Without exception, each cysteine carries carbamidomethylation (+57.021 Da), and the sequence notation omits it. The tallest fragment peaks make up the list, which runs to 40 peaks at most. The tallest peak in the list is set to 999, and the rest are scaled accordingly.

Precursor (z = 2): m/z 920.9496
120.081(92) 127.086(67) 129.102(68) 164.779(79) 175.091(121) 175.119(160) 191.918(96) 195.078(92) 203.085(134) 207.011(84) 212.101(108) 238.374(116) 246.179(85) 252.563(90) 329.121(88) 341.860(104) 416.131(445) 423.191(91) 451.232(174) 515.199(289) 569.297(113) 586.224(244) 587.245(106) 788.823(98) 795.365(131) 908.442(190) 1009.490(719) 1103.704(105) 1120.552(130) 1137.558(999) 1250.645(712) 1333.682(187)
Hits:
1. AMLQM(+15.99)IQTLQTDFER [99%]
PTMs: oxidation on M5
Molecular formula: C78H129N21O26S2
Share of listed intensity explained: 57%
Bonds covered: 8 of 14
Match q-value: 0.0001
Measured neutral mass: 1839.885 Da
Order not shown by the fragments: A1-M2, L3-M5, Q10-D12, F13-E14
Annotation:
120.081(92) [F immonium] 127.086(67) [?] 129.102(68) [?] 164.779(79) [?] 175.091(121) [a(2)] 175.119(160) [y(1)] 191.918(96) [?] 195.078(92) [?] 203.085(134) [b(2)] 207.011(84) [?] 212.101(108) [?] 238.374(116) [?] 246.179(85) [?] 252.563(90) [?] 329.121(88) [?] 341.860(104) [?] 416.131(445) [?] 423.191(91) [?] 451.232(174) [y(3)] 515.199(289) [?] 569.297(113) [?] 586.224(244) [?] 587.245(106) [?] 788.823(98) [?] 795.365(131) [y(6)] 908.442(190) [y(7)] 1009.490(719) [y(8)] 1103.704(105) [?] 1120.552(130) [?] 1137.558(999) [y(9)] 1250.645(712) [y(10)] 1333.682(187) [y(11)-CH4SO]

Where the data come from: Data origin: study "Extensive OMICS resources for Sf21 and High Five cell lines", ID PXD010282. The study covers Spodoptera frugiperda and Trichoplusia ni. Sample details: strain: High Five; material: cells; extract: tryptic peptides, high pH reversed-phase prefractionated; method: MaxQuant Andromeda peak list, HCD FTMS. Protease used: trypsin. Note that fragments of known charge are reported as if singly charged.